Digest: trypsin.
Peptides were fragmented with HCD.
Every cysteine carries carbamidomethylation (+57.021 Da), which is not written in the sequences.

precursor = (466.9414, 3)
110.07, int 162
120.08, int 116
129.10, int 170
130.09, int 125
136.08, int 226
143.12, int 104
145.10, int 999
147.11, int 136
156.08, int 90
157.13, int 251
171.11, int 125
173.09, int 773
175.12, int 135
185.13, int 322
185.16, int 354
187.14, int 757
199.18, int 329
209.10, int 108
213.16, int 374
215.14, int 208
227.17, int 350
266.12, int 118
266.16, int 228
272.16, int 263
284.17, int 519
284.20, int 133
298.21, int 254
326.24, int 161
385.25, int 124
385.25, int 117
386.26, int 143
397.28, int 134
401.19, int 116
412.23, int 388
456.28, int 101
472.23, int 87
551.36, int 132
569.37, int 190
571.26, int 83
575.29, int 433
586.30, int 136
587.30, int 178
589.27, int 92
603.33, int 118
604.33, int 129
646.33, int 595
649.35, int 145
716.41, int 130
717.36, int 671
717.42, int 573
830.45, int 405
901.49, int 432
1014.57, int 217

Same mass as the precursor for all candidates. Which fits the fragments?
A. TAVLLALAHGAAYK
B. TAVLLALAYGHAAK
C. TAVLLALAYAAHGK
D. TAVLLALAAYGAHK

The answer is D.

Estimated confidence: 99%
What each peak is: {"immonium H": 110.07, "y1-H2O": 129.10, "y1-NH3": 130.09, "immonium Y": 136.08, "int(AV-CO)": 143.12, "a2": 145.10, "y1": 147.11, "int(LA-CO)": 157.13, "int(AV)": 171.11, "b2": 173.09, "int(LA)": 185.13, "int(VL-CO)": 185.16, "int(LL-CO)": 199.18, "int(AH)": 209.10, "int(VL)": 213.16, "int(LL)": 227.17, "int(GAH)": 266.12, "y2-H2O": 266.16, "b3": 272.16, "y2": 284.17, "int(AVL)": 284.20, "int(LLA)": 298.21, "int(VLL)": 326.24, "b4": 385.25, "int(AVLL)": 397.28, "y4": 412.23, "b6-H2O": 551.36, "b6": 569.37, "y5": 575.29, "y6": 646.33, "y7": 717.36, "y8": 830.45, "y9": 901.49, "y10": 1014.57}